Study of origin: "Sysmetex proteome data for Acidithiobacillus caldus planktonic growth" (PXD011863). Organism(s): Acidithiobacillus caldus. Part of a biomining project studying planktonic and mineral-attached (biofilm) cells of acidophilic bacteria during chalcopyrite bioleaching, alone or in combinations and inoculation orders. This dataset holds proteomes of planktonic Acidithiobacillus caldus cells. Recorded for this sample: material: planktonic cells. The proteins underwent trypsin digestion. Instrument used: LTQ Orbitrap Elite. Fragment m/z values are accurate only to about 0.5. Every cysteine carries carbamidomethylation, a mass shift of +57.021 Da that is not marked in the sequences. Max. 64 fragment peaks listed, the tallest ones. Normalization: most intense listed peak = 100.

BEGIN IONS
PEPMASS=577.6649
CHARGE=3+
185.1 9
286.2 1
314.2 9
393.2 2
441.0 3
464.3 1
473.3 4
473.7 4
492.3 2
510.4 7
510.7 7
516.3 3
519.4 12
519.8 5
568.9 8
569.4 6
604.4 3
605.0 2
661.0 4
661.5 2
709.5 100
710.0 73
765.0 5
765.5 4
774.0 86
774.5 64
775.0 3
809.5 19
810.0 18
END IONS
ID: LAEPLAVTESLLYRR
How sure: 99%
Also possible: n/a
Modifications: none
Molecular formula: C78H131N21O23
Theoretical neutral mass: 1729.9727 Da
Cleavages seen: 7 of 14
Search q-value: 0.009
Observed mass: 1729.973 Da
Order not fixed by the main ion series: T8-R15
Peak annotations:
b2: 185.1
a3: 286.2
b3: 314.2
b4-H2O: 393.2
y8++: 519.4
y9++: 568.9
y10++: 604.4
y11++: 661.0
y12++: 709.5
y13-H2O++: 765.0
y13++: 774.0
y14++: 809.5